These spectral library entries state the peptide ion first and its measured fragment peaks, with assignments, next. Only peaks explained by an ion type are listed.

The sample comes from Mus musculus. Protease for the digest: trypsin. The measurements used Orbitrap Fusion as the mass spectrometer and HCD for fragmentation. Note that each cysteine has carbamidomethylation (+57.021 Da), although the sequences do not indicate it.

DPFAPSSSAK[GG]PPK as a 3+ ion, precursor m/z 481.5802
120.081(42) imm(F)
129.102(13) y1-H2O
130.086(5) y1-NH3
147.113(12) y1
185.092(20) a2
213.087(11) b2
226.154(4) y2-H2O
244.165(31) y2
245.128(4) int. PF
316.166(5) int. PFA
323.206(5) y3-H2O
341.218(100) y3
342.145(7) b3-H2O
360.155(25) b3
401.215(5) int. SAK[GG]
431.191(27) b4
506.776(9) y9^2+
528.244(4) b5
583.357(19) y4
597.272(3) b6-H2O
615.280(4) b6
672.330(7) int. PSSSAK[GG]
741.426(10) y6
828.458(9) y7
915.489(8) y8
Match probability: 99%